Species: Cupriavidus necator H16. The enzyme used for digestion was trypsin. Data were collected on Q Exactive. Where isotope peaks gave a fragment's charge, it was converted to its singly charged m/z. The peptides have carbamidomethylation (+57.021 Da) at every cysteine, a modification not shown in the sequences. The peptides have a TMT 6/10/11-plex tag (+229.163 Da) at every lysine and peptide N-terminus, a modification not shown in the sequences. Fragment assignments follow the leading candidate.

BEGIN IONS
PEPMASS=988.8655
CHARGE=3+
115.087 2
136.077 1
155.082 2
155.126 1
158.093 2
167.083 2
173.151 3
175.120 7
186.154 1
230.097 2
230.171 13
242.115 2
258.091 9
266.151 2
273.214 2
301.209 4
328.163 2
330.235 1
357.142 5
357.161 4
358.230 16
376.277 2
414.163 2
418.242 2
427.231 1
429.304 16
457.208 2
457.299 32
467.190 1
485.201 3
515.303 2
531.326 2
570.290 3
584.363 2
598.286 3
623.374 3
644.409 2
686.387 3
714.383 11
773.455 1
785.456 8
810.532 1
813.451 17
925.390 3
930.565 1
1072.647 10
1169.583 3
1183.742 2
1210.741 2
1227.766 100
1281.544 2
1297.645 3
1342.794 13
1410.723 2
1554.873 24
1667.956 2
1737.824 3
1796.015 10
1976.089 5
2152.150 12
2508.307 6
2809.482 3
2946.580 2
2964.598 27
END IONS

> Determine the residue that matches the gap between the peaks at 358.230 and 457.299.
The residue mass of valine (V) is 99.068, which matches the gap of 99.069.

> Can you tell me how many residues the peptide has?
25 residues.

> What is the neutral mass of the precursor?
It comes to 2963.575 Da, via (m/z − 1.00728) × 3.

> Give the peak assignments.
ion	m/z
y1	175.120
y4	418.242
y5	531.326
y6	644.409
y7	773.455
y9	1227.766
y10	1342.794
y12	1554.873
y13	1667.956
y15	1796.015
y19	2152.150
y22	2508.307
b1	301.209
b2	358.230
b3	457.299
b5	714.383
b6	813.451
b10	1169.583
b12	1297.645
b13	1410.723
b16	1737.824
y1-NH3	158.093
y9-NH3	1210.741
a1	273.214
a2	330.235
a3	429.304
a5	686.387
a6	785.456
prec	2964.598
internal PG	155.082
internal PC-CO	230.097
internal PGS	242.115
internal PC	258.091
internal PGSD	357.142
internal VPC	357.161
internal PGSDG	414.163
internal PGSDGA	485.201
internal PKE	584.363
internal PKEIL	810.532
whole tag	230.171

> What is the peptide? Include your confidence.
AGVPCVPGSDGALPDDPKEILATAR
Confidence: 99%

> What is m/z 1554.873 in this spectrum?
The ion y12 gives the peak at m/z 1554.873; it corresponds to the last 12 residues (PDDPKEILATAR), charge 1+.